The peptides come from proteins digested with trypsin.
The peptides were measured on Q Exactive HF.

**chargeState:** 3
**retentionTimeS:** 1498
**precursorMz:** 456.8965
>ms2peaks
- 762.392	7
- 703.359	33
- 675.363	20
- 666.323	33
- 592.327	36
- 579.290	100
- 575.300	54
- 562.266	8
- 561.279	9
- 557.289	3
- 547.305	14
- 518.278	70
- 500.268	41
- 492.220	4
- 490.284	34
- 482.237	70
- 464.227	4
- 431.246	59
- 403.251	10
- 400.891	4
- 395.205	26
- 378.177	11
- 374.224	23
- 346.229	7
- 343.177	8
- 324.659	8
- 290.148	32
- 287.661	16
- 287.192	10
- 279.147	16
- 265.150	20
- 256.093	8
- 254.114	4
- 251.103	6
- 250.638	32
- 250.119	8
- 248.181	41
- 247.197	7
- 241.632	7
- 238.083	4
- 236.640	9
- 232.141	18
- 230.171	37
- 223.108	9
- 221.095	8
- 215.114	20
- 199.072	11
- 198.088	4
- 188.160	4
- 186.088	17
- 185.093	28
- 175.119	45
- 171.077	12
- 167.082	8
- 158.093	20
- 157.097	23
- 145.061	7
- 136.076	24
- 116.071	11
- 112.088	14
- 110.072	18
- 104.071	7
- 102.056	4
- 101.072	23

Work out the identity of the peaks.
101.072 is Imm-Q; 112.088 is Imm-R-NH3; 136.076 is Imm-Y; 145.061 is internal-SG; 157.097 is internal-SP-CO; 158.093 is y1-NH3; 167.082 is internal-SP-H2O; 175.119 is y1; 185.093 is internal-SP; 186.088 is internal-GQ; 215.114 is y2-NH3; 221.095 is internal-YG; 223.108 is internal-SY-CO; 230.171 is whole tag; 232.141 is y2; 251.103 is internal-SY; 287.192 is b1; 290.148 is y5^2; 324.659 is y6-H2O^2; 346.229 is a2; 374.224 is b2; 378.177 is y3-NH3; 395.205 is y3; 403.251 is a3; 431.246 is b3; 464.227 is y4-H2O; 482.237 is y4; 490.284 is a4; 500.268 is b4-H2O; 518.278 is b4; 547.305 is a5; 557.289 is b5-H2O; 561.279 is y5-H2O; 562.266 is y5-NH3; 575.300 is b5; 579.290 is y5; 666.323 is y6; 675.363 is a6; 703.359 is b6

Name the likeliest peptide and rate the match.
[+229.1629]-GSGSGQSPSYGR (confidence 99%)